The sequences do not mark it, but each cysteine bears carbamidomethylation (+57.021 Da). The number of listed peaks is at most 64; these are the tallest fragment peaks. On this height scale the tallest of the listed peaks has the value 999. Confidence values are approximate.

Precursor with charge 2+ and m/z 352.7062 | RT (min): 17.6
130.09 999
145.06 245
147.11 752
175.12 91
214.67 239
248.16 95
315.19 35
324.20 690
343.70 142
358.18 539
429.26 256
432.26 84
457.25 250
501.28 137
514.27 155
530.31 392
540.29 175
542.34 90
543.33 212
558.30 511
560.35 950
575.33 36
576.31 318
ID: GSGRVTK, 0.98
PTMs: none; Molecular formula: C28H53N11O10; Error: +0.2 ppm; Explained intensity: 86%; Bond coverage: 5 of 6; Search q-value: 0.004; Order taken from the database: G3-R4
Ions assigned:
y1-17: 130.09
b2: 145.06
y1: 147.11
y2: 248.16
y6-18^2: 315.19
y6^2: 324.20
precursor-18^2: 343.70
b4: 358.18
a5: 429.26
b5: 457.25
a6: 530.31
b6-18: 540.29
y5-18: 542.34
y5-17: 543.33
b6: 558.30
y5: 560.35

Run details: Protein cleavage by trypsin. Instrument used: Q Exactive.